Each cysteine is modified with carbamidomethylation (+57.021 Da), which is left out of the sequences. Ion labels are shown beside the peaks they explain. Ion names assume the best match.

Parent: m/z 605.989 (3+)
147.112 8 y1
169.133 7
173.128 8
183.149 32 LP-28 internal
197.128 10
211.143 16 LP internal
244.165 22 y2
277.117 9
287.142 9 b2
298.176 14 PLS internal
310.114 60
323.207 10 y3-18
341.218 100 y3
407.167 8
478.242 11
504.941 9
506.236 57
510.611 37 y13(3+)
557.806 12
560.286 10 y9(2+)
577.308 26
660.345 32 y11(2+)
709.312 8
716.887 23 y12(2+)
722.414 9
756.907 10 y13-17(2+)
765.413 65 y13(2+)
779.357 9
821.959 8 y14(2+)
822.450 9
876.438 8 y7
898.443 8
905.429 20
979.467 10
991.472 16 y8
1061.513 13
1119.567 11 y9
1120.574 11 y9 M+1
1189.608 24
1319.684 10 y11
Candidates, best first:
- (+42.01)-MLPLSIKDDEYKPPK, 99%
Modified residues: acetylation on the N-terminus; Bond coverage: 10 of 14; Protein match: Zinc transporter 7 (SLC30A7, Q8NEW0); Taxon: Homo sapiens; Observed mass: 1814.945 Da; Order not shown by the fragments: S5-I6, D9-K12

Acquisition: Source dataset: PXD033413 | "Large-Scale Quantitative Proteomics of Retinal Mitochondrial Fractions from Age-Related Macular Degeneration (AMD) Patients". This sample is of Homo sapiens origin. Experimental condition: material: retinal pigment epithelium, organelle-enriched fraction; clinical group: no AMD (Minnesota Grading System stage 1). The peptides result from digestion with trypsin. Spectra were acquired on Orbitrap Fusion Lumos.